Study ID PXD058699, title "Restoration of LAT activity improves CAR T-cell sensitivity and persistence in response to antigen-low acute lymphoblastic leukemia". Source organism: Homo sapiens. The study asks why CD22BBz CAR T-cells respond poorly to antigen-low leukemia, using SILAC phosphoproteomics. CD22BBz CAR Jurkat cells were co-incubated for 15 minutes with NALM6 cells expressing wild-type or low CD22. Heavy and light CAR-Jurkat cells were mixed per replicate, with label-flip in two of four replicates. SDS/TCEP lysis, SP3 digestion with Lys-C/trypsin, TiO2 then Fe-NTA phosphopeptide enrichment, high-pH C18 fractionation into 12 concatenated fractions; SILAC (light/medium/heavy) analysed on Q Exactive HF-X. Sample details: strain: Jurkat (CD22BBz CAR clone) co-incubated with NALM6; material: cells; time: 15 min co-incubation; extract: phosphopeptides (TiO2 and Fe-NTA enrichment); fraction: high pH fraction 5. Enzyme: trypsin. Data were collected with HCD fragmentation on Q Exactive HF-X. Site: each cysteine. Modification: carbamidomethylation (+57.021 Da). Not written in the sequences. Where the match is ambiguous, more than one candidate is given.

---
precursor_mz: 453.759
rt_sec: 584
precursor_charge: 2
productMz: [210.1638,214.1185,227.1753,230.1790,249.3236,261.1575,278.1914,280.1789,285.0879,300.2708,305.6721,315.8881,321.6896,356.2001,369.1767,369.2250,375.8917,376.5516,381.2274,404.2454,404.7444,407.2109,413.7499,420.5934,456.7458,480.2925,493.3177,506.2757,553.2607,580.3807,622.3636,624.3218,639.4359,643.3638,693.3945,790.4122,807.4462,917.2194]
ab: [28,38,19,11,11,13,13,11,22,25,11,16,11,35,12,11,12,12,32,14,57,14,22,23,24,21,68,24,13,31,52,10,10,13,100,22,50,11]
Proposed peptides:
1) VNAELQAR(+6) (confidence 99%)
PTMs: a heavy SILAC label on R8
Formula: C31[13C]6H65N13O13
Explained intensity: 36%
Bond coverage: 4 of 7
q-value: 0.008
Fragment annotation: y6 = 693.39, y4 = 493.32, y5 = 622.36, y7 = 807.45, b2 = 214.12, y7-NH3 = 790.41